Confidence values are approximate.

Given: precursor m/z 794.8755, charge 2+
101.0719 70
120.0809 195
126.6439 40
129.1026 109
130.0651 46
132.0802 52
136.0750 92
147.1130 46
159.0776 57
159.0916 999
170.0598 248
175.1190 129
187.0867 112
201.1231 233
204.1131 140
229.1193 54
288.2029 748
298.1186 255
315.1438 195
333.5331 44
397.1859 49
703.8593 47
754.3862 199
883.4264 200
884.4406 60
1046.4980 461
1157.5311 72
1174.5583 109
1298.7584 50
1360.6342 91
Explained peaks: y1+ +R = 175.1190, y2+ +L = 288.2029, y6+ = 754.3862, y7+ +E = 883.4264, y8+ +Y = 1046.4980, y9+ +Q = 1174.5583, y10+ +W = 1360.6342, b2+ +EV = 229.1193, y9-NH3+ = 1157.5311, b3-H2O+ = 397.1859, a2+ = 201.1231, internal WQ = 315.1438, imm. Q = 101.0719, imm. F = 120.0809, imm. Y = 136.0750, imm. W = 159.0916
Best candidate: EVWQYEFFGDLR, 0.99
PTMs: none
Calculated mass: 1587.7358 Da
Error: +0.4 ppm
Intensity explained: 75%
Bond coverage: 7 of 11
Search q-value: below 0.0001
Organism: Bacillus subtilis
Stretches of unproven order: E1-V2, F7-D10

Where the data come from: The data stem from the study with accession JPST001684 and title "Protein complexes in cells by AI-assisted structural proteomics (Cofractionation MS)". Sample from Bacillus subtilis subsp. subtilis str. 168. Sample conditions: strain: 168. Peptides were produced with trypsin as the protease. What were the spectra measured on? Q Exactive.